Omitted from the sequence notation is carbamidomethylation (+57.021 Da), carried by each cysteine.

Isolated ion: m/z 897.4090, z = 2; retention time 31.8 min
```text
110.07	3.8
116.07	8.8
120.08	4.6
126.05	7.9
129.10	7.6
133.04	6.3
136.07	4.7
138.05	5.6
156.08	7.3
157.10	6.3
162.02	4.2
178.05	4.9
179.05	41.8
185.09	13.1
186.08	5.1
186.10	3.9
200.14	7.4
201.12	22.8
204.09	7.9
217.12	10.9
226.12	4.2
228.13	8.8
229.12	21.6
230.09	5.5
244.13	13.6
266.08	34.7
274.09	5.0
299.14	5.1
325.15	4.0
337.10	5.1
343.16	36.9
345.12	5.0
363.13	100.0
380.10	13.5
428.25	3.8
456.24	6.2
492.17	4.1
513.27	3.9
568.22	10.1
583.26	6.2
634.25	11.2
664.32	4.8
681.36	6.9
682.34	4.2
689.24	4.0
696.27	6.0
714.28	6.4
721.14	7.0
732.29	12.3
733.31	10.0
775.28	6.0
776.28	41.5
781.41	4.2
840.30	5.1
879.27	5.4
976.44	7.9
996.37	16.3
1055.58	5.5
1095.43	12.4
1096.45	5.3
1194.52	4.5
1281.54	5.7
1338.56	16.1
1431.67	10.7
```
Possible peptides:
#1 DLNLGSVVKESCEPSC [0.99]
Chemical formula: C72H120N20O29S2; Error: +3.5 ppm; Share of listed intensity explained: 60%; Bond coverage: 10 of 15; Organism: Homo sapiens; Measured neutral mass: 1792.803 Da; Stretches of unproven order: D1-L2, S6-V7, K9-C12
Marked peaks: 363.13 = y3, 179.05 = y1, 343.16 = b3, 266.08 = y2, 201.12 = a2, 229.12 = b2, 996.37 = y8, 1338.56 = y12, 244.13 = GSV internal, 185.09 = PS internal, 1095.43 = y9, 1431.67 = b13, 228.13 = LN internal, 200.14 = LN-28 internal, 681.36 = b7-18, 157.10 = PS-28 internal, 133.04 = imm C(cam), 456.24 = b4, 1281.54 = y11, 345.12 = y3-18, 682.34 = b7-17, 781.41 = b8-17, 226.12 = GSV-18 internal, 492.17 = y4, 325.15 = b3-18, 513.27 = b5, 428.25 = a4

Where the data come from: Sampled organism(s): Homo sapiens. Sample conditions: material: urine; clinical group: healthy; extract: endogenous peptide fraction (ultrafiltrate); fraction: fraction 6; method: LC-MS/MS, Q Exactive. Fragmentation was carried out by HCD.